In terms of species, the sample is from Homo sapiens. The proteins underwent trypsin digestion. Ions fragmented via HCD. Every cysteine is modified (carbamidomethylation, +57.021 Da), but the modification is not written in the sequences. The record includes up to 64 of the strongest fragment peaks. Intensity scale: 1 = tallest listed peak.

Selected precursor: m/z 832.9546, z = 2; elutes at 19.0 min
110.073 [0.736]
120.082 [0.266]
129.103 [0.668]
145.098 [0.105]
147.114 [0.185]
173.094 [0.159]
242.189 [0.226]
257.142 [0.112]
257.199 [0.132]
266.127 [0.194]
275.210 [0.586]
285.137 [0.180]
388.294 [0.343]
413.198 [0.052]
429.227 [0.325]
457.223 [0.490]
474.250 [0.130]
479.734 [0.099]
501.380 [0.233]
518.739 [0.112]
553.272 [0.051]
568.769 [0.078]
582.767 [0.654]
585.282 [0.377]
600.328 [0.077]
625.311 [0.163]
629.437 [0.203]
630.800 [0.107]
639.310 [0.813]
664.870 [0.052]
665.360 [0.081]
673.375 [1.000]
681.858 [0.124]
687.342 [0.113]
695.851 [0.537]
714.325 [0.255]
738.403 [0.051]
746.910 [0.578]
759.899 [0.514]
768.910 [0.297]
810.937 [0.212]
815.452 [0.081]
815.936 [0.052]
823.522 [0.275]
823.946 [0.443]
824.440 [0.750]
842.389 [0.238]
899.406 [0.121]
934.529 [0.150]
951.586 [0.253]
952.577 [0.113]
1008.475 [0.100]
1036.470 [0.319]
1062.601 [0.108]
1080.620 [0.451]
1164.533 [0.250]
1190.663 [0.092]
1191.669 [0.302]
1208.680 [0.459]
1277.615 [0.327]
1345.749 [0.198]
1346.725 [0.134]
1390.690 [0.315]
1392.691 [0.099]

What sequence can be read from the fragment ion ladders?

Charge 2+ and m/z 832.9546 put the neutral mass of the precursor at 1663.895 Da.

Reading the y ions from the C-terminus, with water plus a proton (19.018) as the start:
y1 147.114: +128.096 = K
y2 275.210: +128.096 = K
y3 388.294: +113.084 = L/I
y4 501.380: +113.086 = L/I
y5 629.437: +128.057 = Q
y7 823.522: +194.085 = a gap that may be G + H (this step gives no order)
y8 951.586: +128.064 = Q
y9 1080.620: +129.034 = E
y10 1208.680: +128.060 = Q
y11 1345.749: +137.069 = H
From the final y ion to the full peptide (MH+): 319.15 = a gap that may be R + Y (this step gives no order)

Reading from the N-terminal end, the b series starts at a proton (1.007):
b2 173.094: +172.087 = a gap that may be A + T (this step gives no order)
b4 457.223: +284.129 = a gap that may be F + H (this step gives no order)
b5 585.282: +128.059 = Q
b6 714.325: +129.043 = E
b7 842.389: +128.064 = Q
b8 899.406: +57.017 = G
b9 1036.470: +137.064 = H
b10 1164.533: +128.063 = Q
b11 1277.615: +113.082 = L/I
b12 1390.690: +113.075 = L/I
Spacing between the final b ion and MH+ minus water: 256.20 = maybe K + K

Across the two ladders, b 173.094 to the complement of y 1345.749: 147.07 = F

That gives [172.087 Da]FHQEQGHQLLKK; these steps do not settle the rest. L = Leu or Ile.

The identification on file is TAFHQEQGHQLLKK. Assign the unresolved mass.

Gap 172.087 -> TA (172.085)
The whole peptide comes to 1663.879 Da, against 1663.895 measured.

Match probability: 0.99
Peak annotations:
147.114 → y1
275.210 → y2
388.294 → y3
501.380 → y4
629.437 → y5
823.522 → y7
951.586 → y8
1080.620 → y9
1208.680 → y10
1345.749 → y11
673.375 → y11^2+
746.910 → y12^2+
173.094 → b2
457.223 → b4
585.282 → b5
714.325 → b6
842.389 → b7
899.406 → b8
1036.470 → b9
518.739 → b9^2+
1164.533 → b10
582.767 → b10^2+
1277.615 → b11
639.310 → b11^2+
1390.690 → b12
695.851 → b12^2+
759.899 → b13^2+
129.103 → y1-18
257.199 → y2-18
1062.601 → y9-18
1190.663 → y10-18
1191.669 → y10-17
664.870 → y11-17^2+
738.403 → y12-17^2+
630.800 → b11-17^2+
687.342 → b12-17^2+
145.098 → a2
429.227 → a4
1008.475 → a9
823.946 → precursor-18^2+
824.440 → precursor-17^2+
242.189 → int(LK)
257.142 → int(FH-28)
266.127 → int(HQ)
285.137 → int(FH)
413.198 → int(FHQ)
110.073 → Imm-H
120.082 → Imm-F